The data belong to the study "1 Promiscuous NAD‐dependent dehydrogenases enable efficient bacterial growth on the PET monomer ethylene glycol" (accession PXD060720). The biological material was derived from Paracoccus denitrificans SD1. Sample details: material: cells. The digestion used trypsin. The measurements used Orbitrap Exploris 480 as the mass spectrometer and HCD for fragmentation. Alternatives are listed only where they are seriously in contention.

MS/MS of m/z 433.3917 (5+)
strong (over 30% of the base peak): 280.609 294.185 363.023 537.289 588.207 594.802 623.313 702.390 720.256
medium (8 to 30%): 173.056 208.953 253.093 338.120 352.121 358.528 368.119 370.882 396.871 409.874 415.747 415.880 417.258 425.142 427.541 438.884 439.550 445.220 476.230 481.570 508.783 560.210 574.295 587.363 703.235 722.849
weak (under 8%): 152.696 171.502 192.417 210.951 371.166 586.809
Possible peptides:
- DDHGYDQSGDGGEKDGINRK [0.99]
PTMs: none
Chemical formula: C86H131N29O37
Theoretical neutral mass: 2161.9261 Da
Cleavages seen: 12 of 19
Organism: Paracoccus denitrificans
Precursor neutral mass: 2161.922 Da
Fragment matches: y10 2+ = 537.289; y11 2+ = 594.802; y12 2+ = 623.313; b5 = 588.207; y5 2+ = 294.185; y6 = 702.390; b6 = 703.235; b4 = 425.142; y3 = 417.258; y9 2+ = 508.783; y5 = 587.363; y12 3+ = 415.880; y11 3+ = 396.871; y10 3+ = 358.528; b3 = 368.119; internal GD = 173.056; a5 = 560.210; internal DH = 253.093; b6 2+ = 352.121; y7 2+ = 415.747